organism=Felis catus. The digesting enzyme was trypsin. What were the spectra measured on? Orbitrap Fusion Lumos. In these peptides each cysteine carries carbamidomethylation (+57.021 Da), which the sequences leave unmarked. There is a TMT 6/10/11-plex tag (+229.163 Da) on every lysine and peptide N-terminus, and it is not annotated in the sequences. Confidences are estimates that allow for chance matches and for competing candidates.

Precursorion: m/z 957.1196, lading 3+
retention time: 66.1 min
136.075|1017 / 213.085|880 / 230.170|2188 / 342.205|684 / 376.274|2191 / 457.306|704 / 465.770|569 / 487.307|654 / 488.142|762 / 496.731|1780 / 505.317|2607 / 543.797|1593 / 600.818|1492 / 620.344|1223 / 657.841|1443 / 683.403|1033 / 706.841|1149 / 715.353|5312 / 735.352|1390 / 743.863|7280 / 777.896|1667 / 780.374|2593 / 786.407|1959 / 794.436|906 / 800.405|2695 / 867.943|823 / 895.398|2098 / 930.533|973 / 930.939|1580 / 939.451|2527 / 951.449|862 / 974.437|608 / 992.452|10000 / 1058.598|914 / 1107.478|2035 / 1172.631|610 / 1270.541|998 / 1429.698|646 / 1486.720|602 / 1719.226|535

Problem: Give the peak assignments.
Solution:
* 376.274 = y(1) +K
* 505.317 = y(2) +E
* 620.344 = y(3) +D
* 780.374 = y(4) +C
* 895.398 = y(5) +D
* 992.452 = y(6) +P
* 496.731 = y(6)++
* 1107.478 = y(7) +D
* 1270.541 = y(8) +Y
* 457.306 = b(2) +AR
* 683.403 = b(4) +PE
* 342.205 = b(4)++
* 543.797 = b(8)++
* 600.818 = b(9)++ +N
* 657.841 = b(10)++ +N
* 1429.698 = b(11) +D
* 715.353 = b(11)++
* 1486.720 = b(12) +G
* 743.863 = b(12)++
* 800.405 = b(13)++ +L
* 939.451 = b(15)++ +YD
* 487.307 = y(2)-H2O
* 974.437 = y(6)-H2O
* 794.436 = b(6)-NH3
* 706.841 = b(11)-NH3++
* 735.352 = b(12)-NH3++
* 930.939 = b(15)-NH3++
* 951.449 = p-NH3+++
* 213.085 = int. DP
* 488.142 = int. DPDC
* 136.075 = Imm-Y
* 230.170 = whole tag

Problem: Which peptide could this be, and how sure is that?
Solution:
  ARPEGAFQNNDGLYDPDCDEK | 0.99

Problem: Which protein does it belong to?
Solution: Epithelial cell adhesion molecule (EPCAM, A0ABI7X5K1), residues 82 to 102.

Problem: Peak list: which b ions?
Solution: b2, b4, b8, b9, b10, b11, b12, b13 and b15.